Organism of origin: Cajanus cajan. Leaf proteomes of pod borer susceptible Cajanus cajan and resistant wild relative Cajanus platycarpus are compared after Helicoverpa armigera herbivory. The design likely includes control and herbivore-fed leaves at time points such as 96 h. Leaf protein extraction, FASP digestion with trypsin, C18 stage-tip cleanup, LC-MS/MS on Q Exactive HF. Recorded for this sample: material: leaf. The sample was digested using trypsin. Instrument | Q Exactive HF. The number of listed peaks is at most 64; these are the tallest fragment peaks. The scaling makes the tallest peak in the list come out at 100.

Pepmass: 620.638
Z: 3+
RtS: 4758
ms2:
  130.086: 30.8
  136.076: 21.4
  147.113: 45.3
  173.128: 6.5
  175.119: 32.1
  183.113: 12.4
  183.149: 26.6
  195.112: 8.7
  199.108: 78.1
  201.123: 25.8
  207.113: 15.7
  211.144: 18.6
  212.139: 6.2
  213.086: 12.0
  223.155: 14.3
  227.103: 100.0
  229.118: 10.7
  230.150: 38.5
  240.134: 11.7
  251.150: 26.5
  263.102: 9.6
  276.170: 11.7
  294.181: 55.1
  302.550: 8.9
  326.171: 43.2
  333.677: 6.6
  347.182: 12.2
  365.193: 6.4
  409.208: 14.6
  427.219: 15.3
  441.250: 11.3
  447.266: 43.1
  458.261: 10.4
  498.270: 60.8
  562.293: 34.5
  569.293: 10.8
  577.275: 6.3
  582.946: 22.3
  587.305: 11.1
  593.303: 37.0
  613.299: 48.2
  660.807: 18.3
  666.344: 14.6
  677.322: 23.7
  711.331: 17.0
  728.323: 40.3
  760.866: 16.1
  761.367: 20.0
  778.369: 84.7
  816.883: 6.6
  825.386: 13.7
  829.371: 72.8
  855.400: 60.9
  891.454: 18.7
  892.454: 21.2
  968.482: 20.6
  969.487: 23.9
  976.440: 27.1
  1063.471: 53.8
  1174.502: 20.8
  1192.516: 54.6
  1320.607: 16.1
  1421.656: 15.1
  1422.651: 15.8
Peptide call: LPEVTKESFTDDGFFK (confident)
Mods: none | Elemental formula: C86H126N18O28 | Share of listed intensity explained: 47% | Backbone bonds with an ion: 15 of 15 | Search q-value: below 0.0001 | Species: Cajanus cajan | Residues whose order the peaks leave open: none
Matched peaks: 130.086 [y1-NH3+], 147.113 [y1+], 183.149 [a2+], 211.144 [b2+], 276.170 [y2-H2O+], 294.181 [y2+], 326.171 [internal PEV], 427.219 [internal PEVT], 441.250 [y3+], 458.261 [internal EVTK], 498.270 [y4+], 582.946 [y15+++], 613.299 [y5+], 660.807 [y11++], 711.331 [y12++], 728.323 [y6+], 760.866 [y13++], 761.367 [y13++ M+1], 825.386 [y14++], 829.371 [y7+], 976.440 [y8+], 1063.471 [y9+], 1174.502 [y10-H2O+], 1192.516 [y10+], 1320.607 [y11+], 1421.656 [y12+], 1422.651 [y12+ M+1]